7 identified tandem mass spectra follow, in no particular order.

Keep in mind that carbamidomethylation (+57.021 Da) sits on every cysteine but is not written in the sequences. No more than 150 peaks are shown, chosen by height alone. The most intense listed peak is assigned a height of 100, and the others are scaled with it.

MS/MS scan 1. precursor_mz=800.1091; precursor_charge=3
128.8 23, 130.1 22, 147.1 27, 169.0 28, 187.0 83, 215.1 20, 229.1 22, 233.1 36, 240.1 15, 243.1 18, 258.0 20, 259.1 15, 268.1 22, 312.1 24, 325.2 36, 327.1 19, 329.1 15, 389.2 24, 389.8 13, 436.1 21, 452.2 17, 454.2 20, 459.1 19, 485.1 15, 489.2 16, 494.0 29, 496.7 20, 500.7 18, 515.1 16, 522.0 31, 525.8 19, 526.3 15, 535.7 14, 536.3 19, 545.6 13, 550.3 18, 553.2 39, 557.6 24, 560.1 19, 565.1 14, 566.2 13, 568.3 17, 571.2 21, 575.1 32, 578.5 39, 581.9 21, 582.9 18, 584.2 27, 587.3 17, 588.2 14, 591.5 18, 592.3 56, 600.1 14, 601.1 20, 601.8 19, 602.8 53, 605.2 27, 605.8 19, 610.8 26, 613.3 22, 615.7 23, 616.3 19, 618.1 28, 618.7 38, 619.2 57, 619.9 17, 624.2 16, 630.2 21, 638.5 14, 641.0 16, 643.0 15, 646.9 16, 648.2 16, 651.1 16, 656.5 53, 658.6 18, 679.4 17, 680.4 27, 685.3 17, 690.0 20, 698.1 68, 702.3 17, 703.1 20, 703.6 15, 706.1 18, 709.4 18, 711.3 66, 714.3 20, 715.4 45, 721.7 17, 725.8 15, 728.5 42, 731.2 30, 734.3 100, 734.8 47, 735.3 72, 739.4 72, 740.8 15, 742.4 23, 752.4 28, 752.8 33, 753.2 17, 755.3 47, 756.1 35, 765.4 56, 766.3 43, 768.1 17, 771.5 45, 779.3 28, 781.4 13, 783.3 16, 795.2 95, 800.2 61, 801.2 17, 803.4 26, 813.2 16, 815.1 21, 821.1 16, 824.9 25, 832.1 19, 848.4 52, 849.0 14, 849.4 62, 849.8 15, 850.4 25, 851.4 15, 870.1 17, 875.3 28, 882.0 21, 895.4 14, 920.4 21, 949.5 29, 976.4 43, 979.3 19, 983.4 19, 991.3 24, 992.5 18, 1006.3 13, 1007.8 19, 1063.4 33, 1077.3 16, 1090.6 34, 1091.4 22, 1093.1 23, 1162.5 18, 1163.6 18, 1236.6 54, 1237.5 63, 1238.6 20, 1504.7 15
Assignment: TLGAEVKPVPAVPYKNPNNYVK (almost certain)
Cleavages seen: 10 of 21
From protein: cysteine synthase (Tery_4742, Q10VM5)
Ion assignments:
ion	m/z
y6	734.3
a2	187.0
y5-H2O	619.2
y10	1236.6
y7	848.4
y8	976.4
b6-H2O	553.2
y13^2	752.8
b8-NH3	779.3
y1	147.1
y2-NH3	229.1
b6	571.2
b13^2	630.2
b12^2	581.9
b2	215.1
b12	1162.5
b20^2	1077.3
b9	895.4

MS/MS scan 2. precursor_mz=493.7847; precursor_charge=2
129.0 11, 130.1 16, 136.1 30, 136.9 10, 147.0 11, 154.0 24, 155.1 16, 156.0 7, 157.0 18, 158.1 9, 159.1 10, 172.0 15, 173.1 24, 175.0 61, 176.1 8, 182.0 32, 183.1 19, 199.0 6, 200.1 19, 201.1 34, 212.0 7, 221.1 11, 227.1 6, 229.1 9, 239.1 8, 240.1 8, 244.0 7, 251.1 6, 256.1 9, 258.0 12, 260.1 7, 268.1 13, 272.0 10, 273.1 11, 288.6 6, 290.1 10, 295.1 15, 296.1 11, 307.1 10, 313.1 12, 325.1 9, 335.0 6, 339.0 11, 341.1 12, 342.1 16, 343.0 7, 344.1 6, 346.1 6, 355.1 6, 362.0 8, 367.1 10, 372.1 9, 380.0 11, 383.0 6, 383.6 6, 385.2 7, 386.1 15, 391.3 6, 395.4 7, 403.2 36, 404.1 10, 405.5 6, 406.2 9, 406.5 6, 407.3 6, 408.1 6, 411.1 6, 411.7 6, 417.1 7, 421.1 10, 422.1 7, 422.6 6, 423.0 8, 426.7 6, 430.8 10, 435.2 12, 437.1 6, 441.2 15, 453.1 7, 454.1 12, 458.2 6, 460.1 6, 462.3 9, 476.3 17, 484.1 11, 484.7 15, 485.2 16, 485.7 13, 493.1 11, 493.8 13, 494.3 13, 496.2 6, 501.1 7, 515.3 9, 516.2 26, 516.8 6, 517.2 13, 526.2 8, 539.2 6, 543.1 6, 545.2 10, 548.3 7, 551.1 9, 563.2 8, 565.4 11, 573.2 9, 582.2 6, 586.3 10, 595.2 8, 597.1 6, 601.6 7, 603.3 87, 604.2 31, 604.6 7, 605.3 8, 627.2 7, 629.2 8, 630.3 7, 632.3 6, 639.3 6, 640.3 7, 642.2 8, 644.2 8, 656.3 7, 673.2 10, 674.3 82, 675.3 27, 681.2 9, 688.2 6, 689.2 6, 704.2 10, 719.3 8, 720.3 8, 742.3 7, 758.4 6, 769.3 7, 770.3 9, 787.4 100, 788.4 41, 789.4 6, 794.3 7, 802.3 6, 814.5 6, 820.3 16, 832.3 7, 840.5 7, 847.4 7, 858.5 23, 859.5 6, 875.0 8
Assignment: QALASIIDR (almost certain)
Cleavages seen: 8 of 8
From protein: Extracellular solute-binding protein, family 5 (Tery_3355, Q10Z67)
Ion assignments:
ion	m/z
y7	787.4
y5	603.3
y6	674.3
y1	175.0
y7 13C	788.4
y3	403.2
b2-H2O	182.0
y5 13C	604.2
y6 13C	675.3
y4	516.2
y8	858.5
b2	200.1
y1-H2O	157.0
b3-H2O	295.1
prec-H2O^2	484.7
a2	172.0
y3-NH3	386.1
b3	313.1
y2-NH3	273.1
y3 13C	404.1
y5-NH3	586.3
y2	290.1
y6-H2O	656.3
b8-H2O	794.3
y8-H2O	840.5
y8 13C	859.5

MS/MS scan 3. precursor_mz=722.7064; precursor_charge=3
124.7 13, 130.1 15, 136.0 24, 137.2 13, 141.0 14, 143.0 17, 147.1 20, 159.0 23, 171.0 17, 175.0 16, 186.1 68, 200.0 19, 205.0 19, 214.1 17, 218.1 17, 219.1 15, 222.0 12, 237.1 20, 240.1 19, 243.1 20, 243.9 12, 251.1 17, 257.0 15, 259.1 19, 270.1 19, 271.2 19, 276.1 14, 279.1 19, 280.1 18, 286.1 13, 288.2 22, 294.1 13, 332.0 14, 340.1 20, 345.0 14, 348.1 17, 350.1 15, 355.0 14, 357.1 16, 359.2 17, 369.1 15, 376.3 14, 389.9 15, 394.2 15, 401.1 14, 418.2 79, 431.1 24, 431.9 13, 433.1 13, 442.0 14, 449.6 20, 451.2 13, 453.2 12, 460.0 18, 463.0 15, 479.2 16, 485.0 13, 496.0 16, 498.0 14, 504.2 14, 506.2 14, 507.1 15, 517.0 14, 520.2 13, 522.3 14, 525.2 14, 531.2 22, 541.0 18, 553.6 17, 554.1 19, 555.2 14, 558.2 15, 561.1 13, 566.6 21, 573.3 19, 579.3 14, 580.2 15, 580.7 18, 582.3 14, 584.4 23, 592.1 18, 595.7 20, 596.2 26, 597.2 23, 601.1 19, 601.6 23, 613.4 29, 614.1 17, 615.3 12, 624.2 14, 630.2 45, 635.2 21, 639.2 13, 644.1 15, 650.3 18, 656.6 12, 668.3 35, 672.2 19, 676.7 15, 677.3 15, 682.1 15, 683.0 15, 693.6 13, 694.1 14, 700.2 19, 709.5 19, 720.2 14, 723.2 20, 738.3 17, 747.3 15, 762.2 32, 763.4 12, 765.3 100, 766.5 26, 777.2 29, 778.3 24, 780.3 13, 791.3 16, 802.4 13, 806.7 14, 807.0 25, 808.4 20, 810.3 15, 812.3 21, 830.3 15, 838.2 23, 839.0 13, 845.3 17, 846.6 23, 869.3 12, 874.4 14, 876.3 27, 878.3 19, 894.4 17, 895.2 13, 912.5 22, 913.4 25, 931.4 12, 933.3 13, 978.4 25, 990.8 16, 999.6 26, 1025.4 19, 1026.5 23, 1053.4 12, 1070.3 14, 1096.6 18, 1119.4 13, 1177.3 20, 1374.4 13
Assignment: NVGM[+15.9949]VFQDYALFPHLTVAK (almost certain)
Cleavages seen: 14 of 18
From protein: ABC-type quaternary amine transporter (Tery_3222, Q10ZI4)
Ion assignments:
ion	m/z
y7	765.3
y4	418.2
a2	186.1
y11^2	630.2
y6	668.3
y7 13C	766.5
imm. Y	136.0
y18^2	1026.5
y8	912.5
y5	531.2
y1	147.1
a3	243.1
b3	271.2
y9	1025.4
y10	1096.6
b2	214.1
y2	218.1
b9	1070.3
b5	517.0
b4-NH3 or y4-NH3	401.1

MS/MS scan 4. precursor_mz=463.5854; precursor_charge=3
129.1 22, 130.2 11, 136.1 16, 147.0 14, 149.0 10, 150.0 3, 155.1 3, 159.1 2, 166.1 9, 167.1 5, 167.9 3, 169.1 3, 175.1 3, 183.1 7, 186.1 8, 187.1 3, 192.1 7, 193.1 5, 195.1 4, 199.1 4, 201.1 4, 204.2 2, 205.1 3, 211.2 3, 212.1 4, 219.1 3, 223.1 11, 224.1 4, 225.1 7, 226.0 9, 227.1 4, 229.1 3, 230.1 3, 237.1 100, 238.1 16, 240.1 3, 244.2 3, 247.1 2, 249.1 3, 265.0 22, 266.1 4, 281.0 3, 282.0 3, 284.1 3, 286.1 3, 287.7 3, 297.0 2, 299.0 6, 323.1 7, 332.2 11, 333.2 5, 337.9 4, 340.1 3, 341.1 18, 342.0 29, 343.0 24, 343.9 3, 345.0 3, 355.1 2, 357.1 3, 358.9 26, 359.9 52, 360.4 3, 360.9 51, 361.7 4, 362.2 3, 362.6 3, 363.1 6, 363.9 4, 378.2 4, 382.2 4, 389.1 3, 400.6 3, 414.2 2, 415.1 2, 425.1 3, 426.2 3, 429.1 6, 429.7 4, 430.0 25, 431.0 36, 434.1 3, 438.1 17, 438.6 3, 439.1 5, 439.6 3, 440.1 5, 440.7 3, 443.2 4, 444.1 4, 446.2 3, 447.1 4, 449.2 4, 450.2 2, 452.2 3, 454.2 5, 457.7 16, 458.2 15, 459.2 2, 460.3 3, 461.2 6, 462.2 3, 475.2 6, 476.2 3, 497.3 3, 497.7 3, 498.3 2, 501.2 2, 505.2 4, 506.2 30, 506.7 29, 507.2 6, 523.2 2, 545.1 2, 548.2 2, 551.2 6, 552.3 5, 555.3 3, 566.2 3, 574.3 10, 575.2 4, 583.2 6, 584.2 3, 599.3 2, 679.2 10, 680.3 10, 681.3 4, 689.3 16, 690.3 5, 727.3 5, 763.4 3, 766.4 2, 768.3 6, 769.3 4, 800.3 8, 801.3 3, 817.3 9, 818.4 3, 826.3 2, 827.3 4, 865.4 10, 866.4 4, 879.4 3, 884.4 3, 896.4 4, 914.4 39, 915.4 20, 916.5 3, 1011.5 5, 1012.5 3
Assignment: TYLPPQDIEGKK (almost certain)
Cleavages seen: 10 of 11
From protein: Large ribosomal subunit protein uL13 (rplM, Q110D4)
Ion assignments:
ion	m/z
a2	237.1
y8	914.4
y9^2	506.2
y11^3	430.0
b2	265.0
y8 13C	915.4
y6	689.3
imm. Y	136.1
y1	147.0
y3	332.2
y5	574.3
y7	817.3
y7-NH3	800.3
b4	475.2
y4	461.2
y9	1011.5
y6 13C	690.3
y5 13C	575.2
b3	378.2
y7-NH3 13C	801.3
y9 13C	1012.5
y7 13C	818.4
b4 13C	476.2

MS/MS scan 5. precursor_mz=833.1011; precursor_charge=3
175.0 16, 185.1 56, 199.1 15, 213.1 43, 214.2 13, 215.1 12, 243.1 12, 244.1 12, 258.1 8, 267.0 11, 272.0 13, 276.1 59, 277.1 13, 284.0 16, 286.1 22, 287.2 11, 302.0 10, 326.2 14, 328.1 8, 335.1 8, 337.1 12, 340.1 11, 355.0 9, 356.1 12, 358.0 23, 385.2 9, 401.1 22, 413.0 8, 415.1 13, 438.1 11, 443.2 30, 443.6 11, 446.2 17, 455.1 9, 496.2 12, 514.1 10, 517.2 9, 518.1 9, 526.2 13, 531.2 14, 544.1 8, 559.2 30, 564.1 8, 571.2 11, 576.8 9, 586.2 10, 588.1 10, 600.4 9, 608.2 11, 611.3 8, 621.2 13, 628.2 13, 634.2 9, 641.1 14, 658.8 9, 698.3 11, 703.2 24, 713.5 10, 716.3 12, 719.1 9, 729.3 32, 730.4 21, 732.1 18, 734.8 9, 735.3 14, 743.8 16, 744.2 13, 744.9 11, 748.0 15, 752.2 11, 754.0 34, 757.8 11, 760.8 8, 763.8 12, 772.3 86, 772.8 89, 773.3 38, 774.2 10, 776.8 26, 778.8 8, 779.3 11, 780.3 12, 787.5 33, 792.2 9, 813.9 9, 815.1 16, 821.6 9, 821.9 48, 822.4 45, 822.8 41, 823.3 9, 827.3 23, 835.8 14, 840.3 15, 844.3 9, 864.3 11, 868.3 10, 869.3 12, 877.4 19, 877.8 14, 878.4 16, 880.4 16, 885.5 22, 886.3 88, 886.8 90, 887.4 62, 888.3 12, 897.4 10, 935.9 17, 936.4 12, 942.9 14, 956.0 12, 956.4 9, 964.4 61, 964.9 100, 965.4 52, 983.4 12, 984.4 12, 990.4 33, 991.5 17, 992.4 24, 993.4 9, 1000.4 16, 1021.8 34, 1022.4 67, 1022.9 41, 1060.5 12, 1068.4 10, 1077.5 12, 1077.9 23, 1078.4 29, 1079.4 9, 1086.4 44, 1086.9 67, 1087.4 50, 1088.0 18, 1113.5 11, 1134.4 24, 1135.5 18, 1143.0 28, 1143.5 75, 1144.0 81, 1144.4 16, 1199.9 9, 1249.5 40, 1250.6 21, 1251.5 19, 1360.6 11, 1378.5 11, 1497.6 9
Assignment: VILEDGVEVGGNTTIDRPAVGETR (almost certain)
Cleavages seen: 15 of 23
From protein: UDP-3-O-acylglucosamine N-acyltransferase (lpxD, Q10VF5)
Ion assignments:
ion	m/z
y19^2	964.9
y17^2	886.8
y15^2	772.8
y22^2	1143.5
y20^2	1022.4
y21^2	1086.9
y2	276.1
a2	185.1
y16^2	821.9
b2	213.1
y7	729.3
y8	885.5
y9	1000.4
y1	175.0
b3	326.2
y10	1113.5
b11	1068.4
y23^2	1199.9
b4	455.1

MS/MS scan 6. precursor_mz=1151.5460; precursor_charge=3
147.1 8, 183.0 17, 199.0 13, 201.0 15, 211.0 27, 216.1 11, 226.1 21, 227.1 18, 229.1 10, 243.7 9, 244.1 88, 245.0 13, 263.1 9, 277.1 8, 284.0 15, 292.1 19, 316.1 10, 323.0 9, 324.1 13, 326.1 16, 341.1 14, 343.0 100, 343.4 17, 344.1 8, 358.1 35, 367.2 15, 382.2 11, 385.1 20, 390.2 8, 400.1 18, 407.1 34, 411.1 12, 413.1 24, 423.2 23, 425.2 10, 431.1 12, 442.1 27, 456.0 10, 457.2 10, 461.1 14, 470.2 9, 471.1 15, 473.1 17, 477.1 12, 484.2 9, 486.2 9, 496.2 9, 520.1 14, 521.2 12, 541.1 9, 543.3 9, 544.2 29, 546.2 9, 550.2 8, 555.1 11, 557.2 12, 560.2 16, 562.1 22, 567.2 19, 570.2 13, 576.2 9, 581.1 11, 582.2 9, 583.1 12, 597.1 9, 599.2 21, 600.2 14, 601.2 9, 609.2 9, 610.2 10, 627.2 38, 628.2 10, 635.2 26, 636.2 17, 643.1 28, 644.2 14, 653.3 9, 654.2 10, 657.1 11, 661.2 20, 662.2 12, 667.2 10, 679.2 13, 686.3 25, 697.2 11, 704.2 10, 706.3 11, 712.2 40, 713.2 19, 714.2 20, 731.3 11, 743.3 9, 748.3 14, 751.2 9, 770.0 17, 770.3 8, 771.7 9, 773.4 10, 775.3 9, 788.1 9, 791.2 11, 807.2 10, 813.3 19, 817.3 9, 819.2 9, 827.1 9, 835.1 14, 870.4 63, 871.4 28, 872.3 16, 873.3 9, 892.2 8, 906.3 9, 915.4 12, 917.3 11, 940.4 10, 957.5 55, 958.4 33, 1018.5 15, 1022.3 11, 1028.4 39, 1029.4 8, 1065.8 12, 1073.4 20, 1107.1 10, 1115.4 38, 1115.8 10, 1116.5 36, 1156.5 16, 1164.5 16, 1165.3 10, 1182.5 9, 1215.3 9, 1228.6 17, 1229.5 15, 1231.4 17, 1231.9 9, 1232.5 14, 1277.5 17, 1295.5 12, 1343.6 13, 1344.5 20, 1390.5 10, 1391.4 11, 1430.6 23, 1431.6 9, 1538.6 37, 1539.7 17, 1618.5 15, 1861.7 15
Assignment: VDFDTTPEGEALDIYQDISDISASPSSQLNPK (highly likely)
Cleavages seen: 16 of 31
From protein: TM2 domain containing protein+B7201 (Tery_0888, Q117N5)
Ion assignments:
ion	m/z
y2	244.1
y8	870.4
y9	957.5
y10	1028.4
y11	1115.4
y3	358.1
y9 13C	958.4
y8 13C	871.4
y6	686.3
y14	1430.6
y5	599.2
y2-H2O	226.1
b6-H2O	661.2
y12	1228.6
b5-H2O	560.2
y12 13C	1229.5
y3-NH3	341.1
a7	748.3
b6	679.2
y13	1343.6
b4	477.1
y7	773.4
b13	1390.5
y14 13C	1431.6
y10 13C	1029.4
y1	147.1
a5	550.2

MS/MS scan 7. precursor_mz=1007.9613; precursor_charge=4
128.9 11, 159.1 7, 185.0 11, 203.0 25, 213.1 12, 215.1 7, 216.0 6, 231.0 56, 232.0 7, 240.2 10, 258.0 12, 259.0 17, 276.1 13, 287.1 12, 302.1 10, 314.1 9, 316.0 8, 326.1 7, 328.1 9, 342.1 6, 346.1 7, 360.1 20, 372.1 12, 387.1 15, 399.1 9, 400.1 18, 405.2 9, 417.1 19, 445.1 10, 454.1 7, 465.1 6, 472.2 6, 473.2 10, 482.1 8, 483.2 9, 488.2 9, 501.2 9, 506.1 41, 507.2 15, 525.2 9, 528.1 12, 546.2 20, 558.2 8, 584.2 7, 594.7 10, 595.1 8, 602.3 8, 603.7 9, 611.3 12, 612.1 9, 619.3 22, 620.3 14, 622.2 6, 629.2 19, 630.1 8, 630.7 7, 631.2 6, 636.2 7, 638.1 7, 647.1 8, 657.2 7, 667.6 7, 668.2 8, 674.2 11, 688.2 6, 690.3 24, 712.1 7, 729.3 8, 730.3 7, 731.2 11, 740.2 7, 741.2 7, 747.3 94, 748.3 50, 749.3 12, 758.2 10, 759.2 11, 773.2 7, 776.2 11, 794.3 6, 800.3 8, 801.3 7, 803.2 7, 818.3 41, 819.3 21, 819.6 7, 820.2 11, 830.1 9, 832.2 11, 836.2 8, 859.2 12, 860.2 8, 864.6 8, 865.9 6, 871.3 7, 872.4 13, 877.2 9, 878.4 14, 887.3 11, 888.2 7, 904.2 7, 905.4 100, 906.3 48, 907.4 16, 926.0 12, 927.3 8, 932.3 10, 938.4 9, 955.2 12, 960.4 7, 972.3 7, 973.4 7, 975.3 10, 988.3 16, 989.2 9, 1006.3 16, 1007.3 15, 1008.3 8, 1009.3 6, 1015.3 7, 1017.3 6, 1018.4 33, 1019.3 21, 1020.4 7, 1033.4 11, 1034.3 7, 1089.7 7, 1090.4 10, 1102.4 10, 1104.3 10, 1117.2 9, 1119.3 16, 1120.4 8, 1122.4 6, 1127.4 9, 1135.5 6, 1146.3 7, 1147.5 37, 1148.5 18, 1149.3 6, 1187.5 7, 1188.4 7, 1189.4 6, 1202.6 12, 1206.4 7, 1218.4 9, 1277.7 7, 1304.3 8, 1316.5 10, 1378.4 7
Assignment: TEADETTEEISAGALTEEKTEADETTEEISAGALTEEK (highly likely)
Cleavages seen: 18 of 37
From protein: Protein serine/threonine phosphatase (Tery_3509, Q10YS5)
Ion assignments:
ion	m/z
y9	905.4
y7	747.3
b2	231.0
y9 13C	906.3
y4	506.1
y8	818.3
y11	1147.5
y10	1018.4
a2 or y3^2	203.0
y6	690.3
y5	619.3
y8 13C	819.3
y10 13C	1019.3
b5	546.2
b4	417.1
b6-H2O	629.2
y11 13C	1148.5
b10	1119.3
b9-H2O	988.3
y3-H2O	387.1
y4 13C	507.2
y2	276.1
b8-H2O	859.2
b23-H2O^2	1202.6
y2-H2O	258.0
b5-H2O	528.1
b3	302.1
b13-H2O	1316.5
b9-H2O 13C	989.2
y3	405.2
b8	877.2
b6	647.1
y8-H2O	800.3
b8-H2O 13C	860.2
y5-NH3	602.3
y7-H2O	729.3
b6-H2O 13C	630.1
b10 13C	1120.4
b11	1206.4

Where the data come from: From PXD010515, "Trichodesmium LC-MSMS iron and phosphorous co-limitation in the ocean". Organism(s): Trichodesmium erythraeum IMS101. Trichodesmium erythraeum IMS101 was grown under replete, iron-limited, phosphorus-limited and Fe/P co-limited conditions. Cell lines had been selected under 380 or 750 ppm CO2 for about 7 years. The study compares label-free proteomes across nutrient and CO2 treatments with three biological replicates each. Experimental condition: strain: IMS101. Proteins were cut into peptides with trypsin. Instrument of acquisition: Orbitrap Fusion. Fragment masses are of low resolution, good to about 0.5 m/z.